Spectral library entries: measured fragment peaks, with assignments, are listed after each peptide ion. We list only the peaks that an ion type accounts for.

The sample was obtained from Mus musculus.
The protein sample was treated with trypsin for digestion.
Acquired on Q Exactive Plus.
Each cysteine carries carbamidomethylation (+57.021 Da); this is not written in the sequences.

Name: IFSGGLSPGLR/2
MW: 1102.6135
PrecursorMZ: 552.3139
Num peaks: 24
86.0968 100 immonium L/I
120.0808 71 immonium F
155.0808 2 internal PG
173.1286 4 internal LS-CO
175.1185 7 y1
183.1123 2 internal LS-H2O
185.0916 2 internal SP
201.1226 3 internal LS
202.0824 2 internal SGG
207.1123 3 internal FS-CO
233.1644 43 a2
235.1069 3 internal FS
261.1595 12 b2
425.2509 6 y4-NH3
442.2767 8 y4
529.3080 11 y5
642.3956 4 y6
662.3448 2 b7
699.4128 7 y7
756.4351 17 y8
825.4597 2 y9-H2O
843.4671 62 y9
972.5325 2 y10-H2O
990.5334 9 y10
How sure: 99%

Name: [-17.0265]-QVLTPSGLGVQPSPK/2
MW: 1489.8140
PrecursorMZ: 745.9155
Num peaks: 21
129.1022 47 y1-H2O
147.1124 7 y1
244.1647 23 y2
315.1651 8 internal SGLG
324.1916 30 b3
327.2002 13 internal GLGV
355.1966 7 internal PSGL
399.2232 8 internal LTPS
407.2257 9 b4-H2O
410.2387 9 y4-H2O
425.2402 48 b4
428.2483 31 y4
533.7993 38 y11++
538.2938 7 y5-H2O
539.2792 24 y5-NH3
584.3240 7 y12++
712.4011 42 y7
882.4997 30 y9
969.5280 30 y10
1066.5885 100 y11
1263.6708 7 y13-NH3
How sure: 98%

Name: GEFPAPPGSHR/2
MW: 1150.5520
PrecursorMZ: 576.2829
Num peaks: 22
84.0447 24 immonium E-H2O
102.0549 12 immonium E
110.0713 29 immonium H
112.0869 15 immonium R-NH3
120.0807 95 immonium F
141.1016 18 internal PA-CO
157.1082 6 y1-H2O
158.0919 12 y1-NH3
159.0762 14 a2
169.0968 25 internal PA
175.1185 54 y1
187.0711 30 b2
245.1263 16 internal FP
277.1459 15 y5++
325.6710 100 y6++
334.1393 5 b3
409.7149 14 y8++
553.2845 28 y5
632.3229 6 y6-H2O
650.3349 79 y6
721.3737 17 y7
818.4257 56 y8
How sure: 99%